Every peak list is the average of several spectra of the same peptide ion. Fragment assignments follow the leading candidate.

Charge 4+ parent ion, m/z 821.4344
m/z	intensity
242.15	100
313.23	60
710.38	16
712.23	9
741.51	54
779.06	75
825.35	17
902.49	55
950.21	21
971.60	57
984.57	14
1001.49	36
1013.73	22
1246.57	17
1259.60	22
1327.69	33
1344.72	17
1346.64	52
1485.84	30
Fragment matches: 242.15 -> b2; 313.23 -> b3; 779.06 -> y13(2+); 902.49 -> y7; 984.57 -> y8-NH3; 1001.49 -> y8; 1246.57 -> b23-H2O(2+) or b23-NH3(2+); 1259.60 -> y10; 1327.69 -> b12; 1346.64 -> y11; 1485.84 -> y26(2+)
Proposed peptides:
1) LQAAPEEDL[Label:13C(6)]RPTLTGKPLSEEVQEVLEER: high
Molecular formula: C135[13C]6H234N38O51
Calculated mass: 3281.7086 Da
Cleavages seen: 8 of 28
Species: Escherichia coli
Order not fixed by the main ion series: L1-Q2, A4-T12, L13-K16, P17-L18, Q23-R29

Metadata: In terms of species, the sample is from Escherichia coli. Peptide fragmentation: HCD. Fragment tolerance: 0.5 m/z.